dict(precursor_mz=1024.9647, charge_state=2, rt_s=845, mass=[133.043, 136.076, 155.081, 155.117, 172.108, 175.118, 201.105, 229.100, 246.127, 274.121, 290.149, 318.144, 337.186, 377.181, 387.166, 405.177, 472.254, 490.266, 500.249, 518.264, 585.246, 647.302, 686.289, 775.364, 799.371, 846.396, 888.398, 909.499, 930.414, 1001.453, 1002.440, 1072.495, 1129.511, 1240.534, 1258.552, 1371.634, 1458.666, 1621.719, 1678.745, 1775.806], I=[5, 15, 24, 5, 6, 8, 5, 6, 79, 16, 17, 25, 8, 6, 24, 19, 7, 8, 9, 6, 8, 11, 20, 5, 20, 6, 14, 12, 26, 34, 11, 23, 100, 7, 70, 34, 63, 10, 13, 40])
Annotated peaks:
| m/z | ion |
|---|---|
| 175.118 | y1 |
| 585.246 | y4 |
| 686.289 | y5 |
| 799.371 | y6 |
| 930.414 | y7 |
| 1001.453 | y8 |
| 1072.495 | y9 |
| 1129.511 | y10 |
| 1258.552 | y11 |
| 1371.634 | y12 |
| 1458.666 | y13 |
| 1621.719 | y14 |
| 1678.745 | y15 |
| 1775.806 | y16 |
| 888.398 | y16++ |
| 274.121 | b2 |
| 1240.534 | y11-H2O |
| 133.043 | a1 |
| 246.127 | a2 |
| 155.081 | int PG |
| 318.144 | int PGY |
| 405.177 | int PGYS |
| 647.302 | int PGYSLE |
| 136.076 | immonium Y |
Candidates, best first:
#1 C[Carbamidomethyl]LPGYSLEGAAMLTC[Carbamidomethyl]YSR, probability 99%
Modifications: carbamidomethylation on C1 and carbamidomethylation on C15 | Elemental formula: C87H137N23O28S3 | Theoretical neutral mass: 2047.9166 Da | Mass error: -0.8 ppm | Bonds covered: 14 of 17 | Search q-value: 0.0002

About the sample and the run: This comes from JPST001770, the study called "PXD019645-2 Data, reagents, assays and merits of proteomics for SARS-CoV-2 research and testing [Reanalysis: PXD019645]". The enzyme used for digestion was trypsin. Acquisition instrument: Orbitrap Fusion Lumos.